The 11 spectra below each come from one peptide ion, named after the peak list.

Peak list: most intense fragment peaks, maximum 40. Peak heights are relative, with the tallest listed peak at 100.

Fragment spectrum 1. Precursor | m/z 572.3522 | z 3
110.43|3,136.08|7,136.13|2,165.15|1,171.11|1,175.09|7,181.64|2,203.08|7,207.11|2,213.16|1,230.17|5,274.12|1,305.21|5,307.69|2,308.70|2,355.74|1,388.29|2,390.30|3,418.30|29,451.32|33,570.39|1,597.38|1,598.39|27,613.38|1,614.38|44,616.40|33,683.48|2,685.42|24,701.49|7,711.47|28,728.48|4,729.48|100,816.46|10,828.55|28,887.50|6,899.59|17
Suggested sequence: (tmtpro)-LPTLVAMAYK(tmtpro)
How sure: near certain
Calculated monoisotopic mass: 1714.0348 Da | Order not fixed by the main ion series: P2-T3
Annotation:
136.08	imm Y
171.11	VA internal
175.09	AM-CO internal
203.08	AM internal
213.16	LV internal
274.12	AMA internal
305.21	tag ion
307.69	y2++
390.30	a1
418.30	b1
451.32	y1
598.39	b3-H2O
614.38	y2
616.40	b3
685.42	y3
701.49	a4
711.47	b4-H2O
729.48	b4
816.46	y4
828.55	b5
887.50	y5
899.59	b6

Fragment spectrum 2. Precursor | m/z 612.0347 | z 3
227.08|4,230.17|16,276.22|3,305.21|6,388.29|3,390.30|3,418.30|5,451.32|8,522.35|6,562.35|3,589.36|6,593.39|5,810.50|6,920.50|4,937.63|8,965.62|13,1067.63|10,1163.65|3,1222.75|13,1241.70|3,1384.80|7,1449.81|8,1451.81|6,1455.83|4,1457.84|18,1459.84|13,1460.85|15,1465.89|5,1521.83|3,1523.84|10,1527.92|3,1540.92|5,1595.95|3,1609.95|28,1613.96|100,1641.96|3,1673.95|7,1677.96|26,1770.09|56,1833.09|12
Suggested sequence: (tmtpro)-LK(tmtpro)DM(ox)EAAK(tmtpro)
How sure: very likely
Calculated monoisotopic mass: 1833.0852 Da | Order not fixed by the main ion series: K2-D3, M4-E5
Annotation:
305.21	tag ion
390.30	a1
418.30	b1
451.32	y1
522.35	y2
593.39	y3
920.50	y6-CH4SO
937.63	a3
965.62	b3
1241.70	b5

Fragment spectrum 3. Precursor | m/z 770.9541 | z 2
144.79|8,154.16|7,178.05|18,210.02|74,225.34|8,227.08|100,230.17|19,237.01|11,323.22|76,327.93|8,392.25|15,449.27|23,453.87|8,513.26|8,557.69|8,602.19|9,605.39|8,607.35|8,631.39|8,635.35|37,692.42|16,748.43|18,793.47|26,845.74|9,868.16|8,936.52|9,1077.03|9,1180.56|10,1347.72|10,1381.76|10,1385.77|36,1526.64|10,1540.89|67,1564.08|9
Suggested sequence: (tmtpro)-SGWITSGPK(tmtpro)
How sure: near certain
Calculated monoisotopic mass: 1539.8906 Da | Order not fixed by the main ion series: G7-K9
Annotation:
392.25	b1
449.27	b2
605.39	y3
607.35	a3
635.35	b3
692.42	y4
748.43	b4
793.47	y5
936.52	b6
1540.89	prec

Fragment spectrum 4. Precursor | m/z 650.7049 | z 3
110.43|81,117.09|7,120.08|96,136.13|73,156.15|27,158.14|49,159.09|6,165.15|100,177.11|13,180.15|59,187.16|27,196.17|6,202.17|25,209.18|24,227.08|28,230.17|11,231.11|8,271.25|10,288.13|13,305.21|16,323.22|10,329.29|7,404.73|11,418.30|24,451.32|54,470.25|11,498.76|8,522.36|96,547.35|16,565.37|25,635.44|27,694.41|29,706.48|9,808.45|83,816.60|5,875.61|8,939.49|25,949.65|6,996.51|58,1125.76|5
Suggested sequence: (tmtpro)-LFENMGFTAIAK(tmtpro)
How sure: near certain
Calculated monoisotopic mass: 1949.0942 Da | Order not fixed by the main ion series: F7-T8
Annotation:
120.08	imm F
305.21	tag ion
418.30	b1
451.32	y1
522.36	y2
547.35	b2-H2O
565.37	b2
635.44	y3
694.41	b3
706.48	y4
808.45	b4
939.49	b5
996.51	b6

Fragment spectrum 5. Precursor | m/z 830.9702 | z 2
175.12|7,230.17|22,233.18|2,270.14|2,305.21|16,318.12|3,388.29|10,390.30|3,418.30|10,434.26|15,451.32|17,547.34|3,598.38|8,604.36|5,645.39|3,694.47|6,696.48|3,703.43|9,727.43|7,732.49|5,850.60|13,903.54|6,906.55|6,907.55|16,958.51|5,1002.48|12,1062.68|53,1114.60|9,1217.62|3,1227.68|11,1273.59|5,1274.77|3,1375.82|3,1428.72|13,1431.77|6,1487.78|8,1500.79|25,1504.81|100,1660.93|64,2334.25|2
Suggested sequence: (tmtpro)-EIGVQPTALLC(cam)R
How sure: very likely
Calculated monoisotopic mass: 1659.9303 Da | Order not fixed by the main ion series: Q5-C11
Annotation:
175.12	y1
305.21	tag ion
318.12	y2-NH3
434.26	b1
547.34	b2
604.36	b3
703.43	b4
958.51	y8
1114.60	y10
1227.68	y11
1660.93	prec

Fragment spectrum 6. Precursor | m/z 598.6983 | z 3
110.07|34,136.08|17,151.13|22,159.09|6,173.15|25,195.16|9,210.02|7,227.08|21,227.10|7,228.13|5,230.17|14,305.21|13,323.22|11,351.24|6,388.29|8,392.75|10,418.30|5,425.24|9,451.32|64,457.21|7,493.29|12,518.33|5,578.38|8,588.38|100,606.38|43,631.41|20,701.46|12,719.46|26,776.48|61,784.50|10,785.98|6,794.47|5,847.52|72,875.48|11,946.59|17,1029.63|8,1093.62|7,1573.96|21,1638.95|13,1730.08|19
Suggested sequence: (tmtpro)-STLIGAVM(ox)IHK(tmtpro)
How sure: near certain
Calculated monoisotopic mass: 1793.0730 Da | Order not fixed by the main ion series: S1-T2
Annotation:
110.07	imm H
228.13	GAV internal
305.21	tag ion
351.24	y3++
451.32	y1
493.29	b2
578.38	a3
588.38	y2
606.38	b3
701.46	y3
719.46	b4
776.48	b5
784.50	y4-CH4SO
847.52	b6
946.59	b7
1029.63	b8-CH4SO
1093.62	b8

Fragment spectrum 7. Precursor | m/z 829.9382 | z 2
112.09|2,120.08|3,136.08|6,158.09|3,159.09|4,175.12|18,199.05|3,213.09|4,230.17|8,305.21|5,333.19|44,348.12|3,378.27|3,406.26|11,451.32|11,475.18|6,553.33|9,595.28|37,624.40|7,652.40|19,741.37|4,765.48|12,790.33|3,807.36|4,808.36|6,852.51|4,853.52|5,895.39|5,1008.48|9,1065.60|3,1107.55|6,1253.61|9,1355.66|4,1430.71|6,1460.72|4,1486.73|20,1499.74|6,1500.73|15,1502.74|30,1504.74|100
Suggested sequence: (tmtpro)-TFVLSPDFDASR
How sure: near certain
Calculated monoisotopic mass: 1657.8636 Da | Order not fixed by the main ion series: P6-D7, F8-D9, A10-S11
Annotation:
112.09	imm R-NH3
120.08	imm F
158.09	y1-NH3
175.12	y1
305.21	tag ion
333.19	y3
378.27	a1
406.26	b1
475.18	PDFD internal
553.33	b2
595.28	y5
624.40	a3
652.40	b3
765.48	b4
790.33	y7-NH3
807.36	y7
852.51	b5
1253.61	y11

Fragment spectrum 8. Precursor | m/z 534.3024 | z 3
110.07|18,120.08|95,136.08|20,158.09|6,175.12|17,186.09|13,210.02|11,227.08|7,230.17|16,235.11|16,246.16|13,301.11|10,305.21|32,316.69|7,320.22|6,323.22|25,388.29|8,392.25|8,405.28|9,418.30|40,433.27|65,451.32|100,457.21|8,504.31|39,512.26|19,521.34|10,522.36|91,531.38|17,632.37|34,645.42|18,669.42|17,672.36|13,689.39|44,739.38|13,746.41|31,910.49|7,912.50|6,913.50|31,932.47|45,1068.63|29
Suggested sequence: (tmtpro)-QAQGGADFAK(tmtpro)
How sure: near certain
Calculated monoisotopic mass: 1599.8866 Da | Order not fixed by the main ion series: A6-D7
Annotation:
120.08	imm F
158.09	QG-CO internal
186.09	QG internal
301.11	GGAD internal
305.21	tag ion
405.28	a1
433.27	b1
451.32	y1
504.31	b2
522.36	y2
632.37	b3
669.42	y3
672.36	b4-NH3
689.39	b4
746.41	b5
912.50	y6
932.47	b7

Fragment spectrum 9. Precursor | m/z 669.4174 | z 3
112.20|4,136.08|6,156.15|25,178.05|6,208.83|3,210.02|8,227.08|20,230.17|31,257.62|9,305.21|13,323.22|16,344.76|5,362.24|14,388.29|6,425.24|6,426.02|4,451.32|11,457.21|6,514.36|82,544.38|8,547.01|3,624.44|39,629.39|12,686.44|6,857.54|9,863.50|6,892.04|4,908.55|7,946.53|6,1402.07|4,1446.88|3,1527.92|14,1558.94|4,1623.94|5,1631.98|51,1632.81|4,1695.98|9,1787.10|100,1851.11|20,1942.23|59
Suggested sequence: (tmtpro)-GPLGYAM(ox)IK(tmtpro)K(tmtpro)
How sure: very likely
Calculated monoisotopic mass: 2005.2216 Da | Order not fixed by the main ion series: P2-G4, Y5-A6, M7-K9
Annotation:
136.08	imm Y
305.21	tag ion
362.24	b1
451.32	y1
544.38	a3
629.39	b4
863.50	b6
946.53	b7-CH4SO

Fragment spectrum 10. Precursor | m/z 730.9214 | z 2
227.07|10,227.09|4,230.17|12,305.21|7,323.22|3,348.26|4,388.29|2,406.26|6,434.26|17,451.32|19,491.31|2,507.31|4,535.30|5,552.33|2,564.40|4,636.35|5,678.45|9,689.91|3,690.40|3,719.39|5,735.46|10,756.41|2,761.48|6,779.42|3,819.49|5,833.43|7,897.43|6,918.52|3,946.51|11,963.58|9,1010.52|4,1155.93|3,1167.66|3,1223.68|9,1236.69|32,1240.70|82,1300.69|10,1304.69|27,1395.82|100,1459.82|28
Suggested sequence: (tmtpro)-ETTM(ox)NIK(tmtpro)
How sure: very likely
Calculated monoisotopic mass: 1459.8202 Da | Order not fixed by the main ion series: none
Annotation:
305.21	tag ion
406.26	a1
434.26	b1
451.32	y1
507.31	a2
535.30	b2
564.40	y2
636.35	b3
678.45	y3
719.39	b4-CH4SO
761.48	y4-CH4SO
833.43	b5-CH4SO
897.43	b5
946.51	b6-CH4SO
963.58	y6-CH4SO
1010.52	b6

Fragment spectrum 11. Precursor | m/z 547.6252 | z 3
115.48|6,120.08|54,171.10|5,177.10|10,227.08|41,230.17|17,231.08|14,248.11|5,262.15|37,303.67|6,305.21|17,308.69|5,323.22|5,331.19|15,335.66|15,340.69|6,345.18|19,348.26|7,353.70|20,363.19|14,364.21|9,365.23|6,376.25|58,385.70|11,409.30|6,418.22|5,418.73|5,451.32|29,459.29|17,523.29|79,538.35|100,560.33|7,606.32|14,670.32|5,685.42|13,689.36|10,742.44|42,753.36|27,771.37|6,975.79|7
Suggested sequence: (tmtpro)-AM(ox)M(ox)TQGFSK(tmtpro)
How sure: near certain
Calculated monoisotopic mass: 1639.8559 Da | Order not fixed by the main ion series: none
Annotation:
120.08	imm F
305.21	tag ion
348.26	a1
376.25	b1
451.32	y1
459.29	b2-CH4SO
523.29	b2
538.35	y2
606.32	b3-CH4SO
670.32	b3
685.42	y3
742.44	y4
753.36	b4-H2O
771.37	b4

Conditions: The peptides result from digestion with trypsin. Run on Orbitrap Exploris 480. Fragments with a clear isotope pattern were recalculated as singly charged ions.